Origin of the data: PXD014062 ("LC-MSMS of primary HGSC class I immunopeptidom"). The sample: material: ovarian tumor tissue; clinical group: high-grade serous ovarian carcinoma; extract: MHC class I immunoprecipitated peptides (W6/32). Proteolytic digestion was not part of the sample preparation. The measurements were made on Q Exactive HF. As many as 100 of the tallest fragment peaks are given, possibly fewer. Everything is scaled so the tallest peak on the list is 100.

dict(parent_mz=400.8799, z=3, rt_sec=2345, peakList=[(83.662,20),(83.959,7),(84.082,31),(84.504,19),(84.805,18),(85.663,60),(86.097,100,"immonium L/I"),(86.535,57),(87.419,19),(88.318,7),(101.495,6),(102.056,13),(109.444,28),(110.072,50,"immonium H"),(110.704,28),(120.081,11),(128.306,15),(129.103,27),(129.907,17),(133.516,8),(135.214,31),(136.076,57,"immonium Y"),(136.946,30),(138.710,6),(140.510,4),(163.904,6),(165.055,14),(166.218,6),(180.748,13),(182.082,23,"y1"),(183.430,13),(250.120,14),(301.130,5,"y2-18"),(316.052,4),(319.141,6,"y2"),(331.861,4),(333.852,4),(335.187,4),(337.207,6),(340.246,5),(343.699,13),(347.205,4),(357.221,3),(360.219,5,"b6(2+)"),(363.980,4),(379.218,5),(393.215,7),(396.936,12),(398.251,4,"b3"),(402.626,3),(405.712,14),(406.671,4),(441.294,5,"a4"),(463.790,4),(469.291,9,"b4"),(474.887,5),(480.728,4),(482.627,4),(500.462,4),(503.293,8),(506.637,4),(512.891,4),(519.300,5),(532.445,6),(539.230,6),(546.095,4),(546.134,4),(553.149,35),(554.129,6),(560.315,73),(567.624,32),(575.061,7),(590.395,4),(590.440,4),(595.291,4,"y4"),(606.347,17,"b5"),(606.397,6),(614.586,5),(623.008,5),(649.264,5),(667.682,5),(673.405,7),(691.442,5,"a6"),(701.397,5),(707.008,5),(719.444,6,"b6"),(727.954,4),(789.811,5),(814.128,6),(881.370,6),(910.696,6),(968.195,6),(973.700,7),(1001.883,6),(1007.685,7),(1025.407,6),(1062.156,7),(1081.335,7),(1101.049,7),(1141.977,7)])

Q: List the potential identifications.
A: RQLAHIYHY
Posterior probability: 0.99

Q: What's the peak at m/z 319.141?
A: Ion y2 is the peak at m/z 319.141: the last 2 residues (HY), charge 1+.

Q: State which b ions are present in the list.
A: b3, b4, b5 and b6.

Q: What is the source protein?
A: Structural maintenance of chromosomes flexible hinge domain-containing protein 1 (SMCHD1, A6NHR9), residues 344 to 352.